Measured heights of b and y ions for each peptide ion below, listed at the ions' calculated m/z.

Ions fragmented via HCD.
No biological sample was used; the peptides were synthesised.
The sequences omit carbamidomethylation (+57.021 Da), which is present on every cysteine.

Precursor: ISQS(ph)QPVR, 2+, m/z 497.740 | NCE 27
881.388  100 = y7; 371.240  86 = y3; 441.197  78 = y7^2; 175.119  46 = y1; 397.681  46 = y6^2;
201.123  45 = b2; 666.297  42 = y5; 499.299  26 = y4; 794.356  19 = y6

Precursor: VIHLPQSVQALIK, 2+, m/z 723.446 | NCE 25
983.588  100 = y9; 617.369  53 = y11^2; 463.303  50 = b4; 350.219  44 = b3; 1096.672  17 = y10;
673.911  6 = y12^2; 1186.694  3 = b11; 1233.731  3 = y11

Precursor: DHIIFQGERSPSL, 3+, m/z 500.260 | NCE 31
366.177  100 = b3; 479.261  90 = b4; 253.093  88 = b2; 745.384  76 = y7; 132.102  41 = y1;
626.330  35 = b5; 592.296  21 = b10^2; 684.339  20 = b12^2; 110.071  16 = imm. H; 559.320  10 = y5;
688.362  10 = y6; 548.780  9 = b9^2; 316.187  5 = y3; 873.442  5 = y8; 219.134  4 = y2;
313.668  4 = b5^2; 754.388  4 = b6; 240.134  2 = b4^2; 377.698  2 = b6^2; 403.219  2 = y4;
406.208  2 = b7^2; 640.823  2 = b11^2; 373.196  1 = y7^2; 437.225  1 = y8^2; 1183.585  1 = b10

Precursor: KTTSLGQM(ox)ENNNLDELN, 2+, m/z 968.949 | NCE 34
133.061  100 = y1; 246.145  90 = y2; 531.314  74 = b5; 716.394  52 = b7; 724.346  49 = b13^2;
667.804  44 = b12^2; 992.472  35 = b9; 1106.515  24 = b10; 331.198  23 = b3; 610.782  23 = b11^2;
1220.558  22 = b11; 863.429  21 = b8; 230.150  20 = b2; 418.230  15 = b4; 1334.600  15 = b12;
588.335  14 = b6; 781.859  8 = b14^2; 846.381  8 = b15^2; 375.187  4 = y3

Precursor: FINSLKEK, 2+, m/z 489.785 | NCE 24
718.409  100 = y6; 261.160  25 = b2; 416.250  14 = y7^2; 604.366  12 = y5; 831.493  9 = y7;
359.708  7 = y6^2; 147.113  6 = y1; 375.203  5 = b3; 404.250  5 = y3; 517.334  4 = y4;
832.456  4 = b7; 276.155  3 = y2; 462.235  2 = b4

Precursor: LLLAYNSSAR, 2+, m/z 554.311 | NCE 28
881.448  100 = y8; 227.175  81 = b2; 768.363  78 = y7; 697.326  61 = y6; 534.263  22 = y5;
340.259  21 = b3; 441.227  17 = y8^2; 420.220  8 = y4; 411.297  7 = b4; 994.532  7 = y9;
349.167  5 = y6^2; 497.769  4 = y9^2; 333.188  3 = y3; 175.119  2 = y1; 246.156  1 = y2

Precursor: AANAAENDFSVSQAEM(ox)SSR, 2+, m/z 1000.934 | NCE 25
911.389  100 = y8; 1097.489  55 = y10; 1473.627  36 = y13; 1244.558  32 = y11; 1602.670  32 = y14;
696.298  30 = y6; 328.162  27 = b4; 1010.457  26 = y9; 625.261  25 = y5; 1359.584  25 = y12;
257.124  22 = b3; 399.199  18 = b5; 824.357  17 = y7; 496.218  16 = y4; 1673.707  16 = y15;
757.311  14 = b8; 528.241  13 = b6; 349.183  12 = y3; 904.380  10 = b9; 929.897  7 = y17^2;
991.412  7 = b10; 262.151  6 = y2; 1090.480  6 = b11; 642.284  5 = b7; 837.357  5 = y15^2;
175.119  4 = y1; 872.876  4 = y16^2; 1744.744  4 = y16; 143.081  3 = b2; 801.839  3 = y14^2;
1305.571  3 = b13; 1376.608  2 = b14; 1177.512  1 = b12

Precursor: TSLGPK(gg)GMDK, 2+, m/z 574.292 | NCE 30
846.414  100 = y7; 480.253  49 = y8^2; 789.392  41 = y6; 189.087  31 = b2; 959.498  28 = y8;
423.711  26 = y7^2; 395.200  18 = y6^2; 450.202  17 = y4; 147.113  15 = y1; 523.769  7 = y9^2;
262.140  6 = y2; 698.383  5 = b6; 692.340  4 = y5; 1046.530  4 = y9; 359.193  3 = b4;
1001.472  3 = b9; 302.171  2 = b3; 393.180  2 = y3

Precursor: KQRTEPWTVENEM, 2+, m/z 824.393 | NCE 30
643.352  100 = b5; 749.868  84 = b12^2; 685.347  77 = b11^2; 514.270  67 = b8^2; 563.804  67 = b9^2;
628.325  60 = b10^2; 1126.600  58 = b9; 926.484  53 = b7; 1255.643  44 = b10; 393.144  40 = y3;
1027.532  37 = b8; 279.101  16 = y2; 463.746  16 = b7^2; 1005.435  14 = y8; 150.058  12 = y1;
413.262  12 = b3; 522.186  12 = y4; 740.405  12 = b6; 621.255  7 = y5; 1369.686  7 = b11;
722.303  5 = y6; 1391.626  5 = y11; 257.161  2 = b2

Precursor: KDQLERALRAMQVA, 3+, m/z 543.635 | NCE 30
750.901  100 = y13^2; 720.891  48 = b12^2; 693.388  31 = y12^2; 770.416  14 = b6; 656.861  10 = b11^2;
189.123  9 = y2; 629.358  7 = y11^2; 244.129  4 = b2; 859.482  4 = y8; 572.816  3 = y10^2;
317.182  2 = y3; 385.711  2 = b6^2; 591.341  1 = b10^2

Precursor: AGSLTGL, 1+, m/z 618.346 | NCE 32
216.098  100 = b3; 290.171  71 = y3; 430.230  49 = b5; 329.182  24 = b4; 189.123  21 = y2;
487.251  20 = b6; 132.102  19 = y1; 403.255  9 = y4; 129.066  8 = b2

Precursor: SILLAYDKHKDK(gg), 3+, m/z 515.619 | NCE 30
672.867  100 = y10^2; 616.325  52 = y9^2; 559.783  46 = y8^2; 201.123  31 = b2; 524.265  14 = y7^2;
641.337  12 = y4; 314.207  10 = b3; 261.156  8 = y1; 1118.559  7 = y8; 376.183  6 = y2;
504.278  6 = y3; 769.432  6 = y5; 884.458  6 = y6; 1047.522  5 = y7; 385.219  3 = y5^2;
442.733  2 = y6^2; 729.409  1 = y11^2